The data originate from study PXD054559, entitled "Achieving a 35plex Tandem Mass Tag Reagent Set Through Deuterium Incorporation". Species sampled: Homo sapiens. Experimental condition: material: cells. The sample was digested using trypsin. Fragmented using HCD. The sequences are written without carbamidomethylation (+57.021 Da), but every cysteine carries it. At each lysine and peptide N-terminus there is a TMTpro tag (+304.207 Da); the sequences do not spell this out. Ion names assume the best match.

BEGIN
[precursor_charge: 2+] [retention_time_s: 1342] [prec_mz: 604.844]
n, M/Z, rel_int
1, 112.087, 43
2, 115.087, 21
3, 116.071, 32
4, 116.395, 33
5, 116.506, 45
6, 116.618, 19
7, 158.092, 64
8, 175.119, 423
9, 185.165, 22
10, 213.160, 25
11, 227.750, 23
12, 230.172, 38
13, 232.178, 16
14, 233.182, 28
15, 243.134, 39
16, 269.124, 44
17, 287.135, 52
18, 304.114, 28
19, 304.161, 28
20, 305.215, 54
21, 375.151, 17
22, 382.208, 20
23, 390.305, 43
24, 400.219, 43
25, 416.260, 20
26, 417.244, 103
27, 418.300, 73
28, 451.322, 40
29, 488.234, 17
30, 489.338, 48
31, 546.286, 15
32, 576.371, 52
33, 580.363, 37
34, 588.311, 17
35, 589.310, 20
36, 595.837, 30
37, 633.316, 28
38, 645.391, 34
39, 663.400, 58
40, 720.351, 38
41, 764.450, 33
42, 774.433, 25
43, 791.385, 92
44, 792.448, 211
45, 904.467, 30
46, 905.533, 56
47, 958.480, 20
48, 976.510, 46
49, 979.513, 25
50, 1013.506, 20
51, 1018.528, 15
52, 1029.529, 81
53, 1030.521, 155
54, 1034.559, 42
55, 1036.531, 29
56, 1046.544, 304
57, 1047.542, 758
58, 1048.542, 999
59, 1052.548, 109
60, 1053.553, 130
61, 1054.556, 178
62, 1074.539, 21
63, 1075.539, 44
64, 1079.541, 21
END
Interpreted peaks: y1 +R (175.119), y2 +E (304.161), y3 +L (417.244), y4 +E (546.286), y5 +S (633.316), y6 +S (720.351), y7 +A (791.385), b1 +L (418.300), b2 +A (489.338), b3 +S (576.371), b4 +S (663.400), b5 +E (792.448), b6 +L (905.533), b7 +E (1034.559), y1-NH3 (158.092), y2-NH3 (287.135), y3-NH3 (400.219), b4-H2O (645.391), b5-H2O (774.433), a1 (390.305), a5 (764.450), precursor-H2O++ (595.837), SSE internal (304.114), ASSE internal (375.151), R-NH3 immonium (112.087), intact tag (305.215)
Candidates: {"LASSELER": "very high, 99%"}
Calculated mass: 1207.6733 Da; Explained intensity: 33%; Bond coverage: 7 of 7